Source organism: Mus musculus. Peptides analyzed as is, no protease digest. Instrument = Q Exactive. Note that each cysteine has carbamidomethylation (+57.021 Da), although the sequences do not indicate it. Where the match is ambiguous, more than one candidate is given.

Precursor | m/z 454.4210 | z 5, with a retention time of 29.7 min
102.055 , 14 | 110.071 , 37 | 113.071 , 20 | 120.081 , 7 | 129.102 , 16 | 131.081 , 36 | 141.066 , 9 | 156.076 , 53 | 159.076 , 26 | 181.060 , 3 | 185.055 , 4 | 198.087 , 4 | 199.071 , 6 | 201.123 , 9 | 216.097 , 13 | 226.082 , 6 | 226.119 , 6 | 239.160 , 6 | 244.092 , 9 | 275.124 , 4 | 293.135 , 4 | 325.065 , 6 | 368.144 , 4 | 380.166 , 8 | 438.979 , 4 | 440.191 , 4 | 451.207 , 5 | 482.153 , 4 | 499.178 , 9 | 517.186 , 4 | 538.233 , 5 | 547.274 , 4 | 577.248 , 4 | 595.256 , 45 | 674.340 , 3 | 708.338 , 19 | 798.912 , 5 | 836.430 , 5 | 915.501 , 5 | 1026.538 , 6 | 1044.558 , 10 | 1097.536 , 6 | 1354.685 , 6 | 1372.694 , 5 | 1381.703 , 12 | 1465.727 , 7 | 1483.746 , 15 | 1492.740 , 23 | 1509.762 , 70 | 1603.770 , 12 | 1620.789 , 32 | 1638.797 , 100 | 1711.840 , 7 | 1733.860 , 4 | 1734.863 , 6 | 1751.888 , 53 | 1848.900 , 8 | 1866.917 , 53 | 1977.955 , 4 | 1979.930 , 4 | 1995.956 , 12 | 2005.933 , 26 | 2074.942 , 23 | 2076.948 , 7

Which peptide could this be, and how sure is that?
GTNEDLEQRQFNKLGSASHH (prob. 99%)

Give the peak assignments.
102.055 Imm-E, 110.071 Imm-H, 120.081 Imm-F, 131.081 a(2)+, 141.066 b(2)-H2O+, 156.076 y(1)+, 159.076 b(2)+, 198.087 internal TN-H2O, 216.097 internal TN, 226.082 internal NE-H2O, 244.092 internal NE, 275.124 y(2)-H2O+, 293.135 y(2)+, 380.166 y(3)+, 451.207 y(4)+, 499.178 b(5)-H2O+, 517.186 b(5)+, 538.233 y(5)+, 577.248 y(6)-H2O+, 595.256 y(6)+, 708.338 y(7)+, 836.430 y(8)+, 1097.536 y(10)+, 1381.703 y(12)+, 1492.740 y(13)-NH3+, 1509.762 y(13)+, 1620.789 y(14)-H2O+, 1638.797 y(14)+, 1733.860 y(15)-H2O+, 1734.863 y(15)-NH3+, 1751.888 y(15)+, 1848.900 y(16)-H2O+, 1866.917 y(16)+, 1977.955 y(17)-H2O+, 1995.956 y(17)+

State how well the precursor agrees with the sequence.
theoretical_mz=454.4209; error=+0.3 ppm.

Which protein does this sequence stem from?
Gastrin (Gast, P48757), residues 37 to 56.

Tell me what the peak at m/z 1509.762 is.
The annotation at m/z 1509.762 is y(13)+, which stands for the last 13 residues (QRQFNKLGSASHH), charge 1+.